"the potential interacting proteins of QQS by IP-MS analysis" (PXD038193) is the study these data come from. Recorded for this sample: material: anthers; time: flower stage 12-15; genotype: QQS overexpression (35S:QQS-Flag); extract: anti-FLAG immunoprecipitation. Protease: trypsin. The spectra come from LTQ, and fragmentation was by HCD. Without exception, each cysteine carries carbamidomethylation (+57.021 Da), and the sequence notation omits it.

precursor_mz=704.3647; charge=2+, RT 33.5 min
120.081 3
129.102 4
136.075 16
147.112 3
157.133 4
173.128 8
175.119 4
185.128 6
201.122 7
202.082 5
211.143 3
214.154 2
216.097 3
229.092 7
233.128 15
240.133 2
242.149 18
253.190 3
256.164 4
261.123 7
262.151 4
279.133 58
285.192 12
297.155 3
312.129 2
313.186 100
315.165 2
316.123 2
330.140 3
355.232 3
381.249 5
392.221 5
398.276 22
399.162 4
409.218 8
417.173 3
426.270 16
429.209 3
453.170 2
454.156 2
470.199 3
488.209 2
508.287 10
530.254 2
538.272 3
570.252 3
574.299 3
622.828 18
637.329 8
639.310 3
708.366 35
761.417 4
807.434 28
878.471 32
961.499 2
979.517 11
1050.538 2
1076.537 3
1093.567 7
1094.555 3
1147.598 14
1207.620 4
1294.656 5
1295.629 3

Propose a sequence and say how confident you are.
ISNNTAVAEVFSR (99%)

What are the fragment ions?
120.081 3 F immonium
129.102 4 unassigned
136.075 16 unassigned
147.112 3 unassigned
157.133 4 unassigned
173.128 8 a2+
175.119 4 y1+
185.128 6 unassigned
201.122 7 b2+
202.082 5 unassigned
211.143 3 unassigned
214.154 2 unassigned
216.097 3 unassigned
229.092 7 unassigned
233.128 15 unassigned
240.133 2 unassigned
242.149 18 AVA internal
253.190 3 unassigned
256.164 4 unassigned
261.123 7 unassigned
262.151 4 y2+
279.133 58 unassigned
285.192 12 unassigned
297.155 3 b3-H2O+
312.129 2 NNT-H2O internal
313.186 100 unassigned
315.165 2 b3+
316.123 2 SNN internal
330.140 3 NNT internal
355.232 3 unassigned
381.249 5 unassigned
392.221 5 unassigned
398.276 22 unassigned
399.162 4 unassigned
409.218 8 y3+
417.173 3 SNNT internal
426.270 16 unassigned
429.209 3 b4+
453.170 2 unassigned
454.156 2 unassigned
470.199 3 unassigned
488.209 2 unassigned
508.287 10 y4+
530.254 2 b5+
538.272 3 y10-H2O++
570.252 3 unassigned
574.299 3 unassigned
622.828 18 unassigned
637.329 8 y5+
639.310 3 y12-NH3++
708.366 35 y6+
761.417 4 unassigned
807.434 28 y7+
878.471 32 y8+
961.499 2 y9-H2O+
979.517 11 y9+
1050.538 2 unassigned
1076.537 3 y10-NH3+
1093.567 7 y10+
1094.555 3 unassigned
1147.598 14 unassigned
1207.620 4 unassigned
1294.656 5 unassigned
1295.629 3 unassigned

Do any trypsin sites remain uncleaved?
No.

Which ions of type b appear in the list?
b2, b3, b4 and b5.